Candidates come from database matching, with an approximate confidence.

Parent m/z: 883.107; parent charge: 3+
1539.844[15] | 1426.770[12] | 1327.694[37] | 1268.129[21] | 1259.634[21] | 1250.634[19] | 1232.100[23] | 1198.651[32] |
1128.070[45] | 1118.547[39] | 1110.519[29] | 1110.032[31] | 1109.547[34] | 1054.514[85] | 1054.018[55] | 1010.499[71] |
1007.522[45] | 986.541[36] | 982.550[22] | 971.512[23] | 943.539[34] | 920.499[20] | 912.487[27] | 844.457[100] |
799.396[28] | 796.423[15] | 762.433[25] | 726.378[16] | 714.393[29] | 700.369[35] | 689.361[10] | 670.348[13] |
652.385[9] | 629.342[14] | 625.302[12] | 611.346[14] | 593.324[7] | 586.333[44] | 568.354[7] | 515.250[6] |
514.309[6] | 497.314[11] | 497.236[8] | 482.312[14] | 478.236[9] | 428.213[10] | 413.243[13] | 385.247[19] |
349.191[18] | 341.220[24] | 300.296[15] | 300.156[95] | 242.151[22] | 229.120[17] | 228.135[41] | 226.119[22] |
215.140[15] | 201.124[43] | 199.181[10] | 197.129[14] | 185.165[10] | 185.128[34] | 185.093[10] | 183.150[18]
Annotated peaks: 349.191 (y3 +MAK), 478.236 (y4 +E), 625.302 (y5 +F), 1007.522 (y9), 1010.499 (y18^2), 1054.018 (y19^2 +S), 1232.100 (y22^2 +DLQ), 185.128 (b2 +IA), 300.156 (b3 +D), 413.243 (b4 +L), 1198.651 (b11), 201.124 (y2-NH3), 1109.547 (y20-NH3^2), 385.247 (a4), 428.213 (internal-ADLQ), 1054.514 (y19^2 M+1)
Proposed peptide: IADLQSPLFRGPDDDPATLFEMAK
Match confidence: 0.90
PTMs: none
Explained intensity: 36%
Cleavages seen: 10 of 23
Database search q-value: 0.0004
From protein: Sacsin (Sacs, Q9JLC8)
Location: 1776-1799
Species: Mus musculus
Measured neutral mass: 2646.299 Da

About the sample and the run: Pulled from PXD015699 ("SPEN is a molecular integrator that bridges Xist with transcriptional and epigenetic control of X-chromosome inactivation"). The sample material stems from Mus musculus. Experimental condition: material: nuclear extract; extract: GFP-trap immunoprecipitate. For digestion, trypsin was used. Mass spectrometer: Q Exactive HF-X. Fragmentation method: HCD.